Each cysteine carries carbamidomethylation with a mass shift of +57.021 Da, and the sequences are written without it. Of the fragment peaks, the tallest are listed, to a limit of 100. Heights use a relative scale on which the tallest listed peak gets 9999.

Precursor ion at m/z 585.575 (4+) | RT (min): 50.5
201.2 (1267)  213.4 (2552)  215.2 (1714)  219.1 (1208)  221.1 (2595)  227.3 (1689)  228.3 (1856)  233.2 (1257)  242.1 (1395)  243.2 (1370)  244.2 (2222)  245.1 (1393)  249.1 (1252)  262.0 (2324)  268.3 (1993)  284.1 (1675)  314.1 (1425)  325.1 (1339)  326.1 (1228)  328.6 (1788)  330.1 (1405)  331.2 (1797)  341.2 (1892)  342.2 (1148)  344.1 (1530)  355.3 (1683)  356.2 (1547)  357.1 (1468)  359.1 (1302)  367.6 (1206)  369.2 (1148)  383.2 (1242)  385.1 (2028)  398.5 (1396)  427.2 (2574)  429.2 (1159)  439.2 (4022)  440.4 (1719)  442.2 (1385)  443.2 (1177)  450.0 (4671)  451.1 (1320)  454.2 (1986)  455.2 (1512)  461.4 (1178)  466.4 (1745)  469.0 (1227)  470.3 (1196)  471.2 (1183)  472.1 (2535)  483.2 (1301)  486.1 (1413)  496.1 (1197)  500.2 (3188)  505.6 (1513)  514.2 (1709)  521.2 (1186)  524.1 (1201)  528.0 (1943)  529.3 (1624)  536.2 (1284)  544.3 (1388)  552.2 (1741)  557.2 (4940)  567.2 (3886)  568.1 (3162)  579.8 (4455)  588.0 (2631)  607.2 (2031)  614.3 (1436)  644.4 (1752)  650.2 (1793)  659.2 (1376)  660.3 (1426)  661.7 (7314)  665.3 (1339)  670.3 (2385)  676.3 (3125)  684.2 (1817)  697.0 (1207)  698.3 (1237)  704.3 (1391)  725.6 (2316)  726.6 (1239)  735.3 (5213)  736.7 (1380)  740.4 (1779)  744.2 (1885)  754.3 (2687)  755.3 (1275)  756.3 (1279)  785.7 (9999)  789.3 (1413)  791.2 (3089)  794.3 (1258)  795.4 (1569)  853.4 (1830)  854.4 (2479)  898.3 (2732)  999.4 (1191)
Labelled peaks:
461.4  y(4)
898.3  y(8)
450.0  y(8)^2
999.4  y(9)
500.2  y(9)^2
557.2  y(10)^2
325.1  b(3)
439.2  b(4)
536.2  b(5)
607.2  b(6)
754.3  b(7)
853.4  b(8)
614.3  b(11)^2
755.3  b(7)+i
Suggested sequence: IPNNPAFVFNIITPDKPKGEK
Conf.: high
Competing matches: nothing close
Modified residues: none; Formula: C109H171N27O30; Calculated monoisotopic mass: 2338.2685 Da; Cleavages seen: 10 of 20; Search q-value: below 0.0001; Protein match: Cytochrome c biogenesis protein ResB (resB, P35161); Residues: 408-428; Neutral mass: 2338.271 Da; Residues the ladder does not order: I1-N3, F9-I11, P14-P17, K18-K21

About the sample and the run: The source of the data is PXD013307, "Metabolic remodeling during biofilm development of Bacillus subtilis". Species sampled: Bacillus subtilis subsp. subtilis NCIB 3610 = ATCC 6051 = DSM 10. The sample: strain: NCIB 3610; material: pellicle biofilm cells; time: 28 h. Digestion of the proteins employed trypsin. The fragmentation method was HCD. MS2 resolution: low (0.5 m/z tolerance).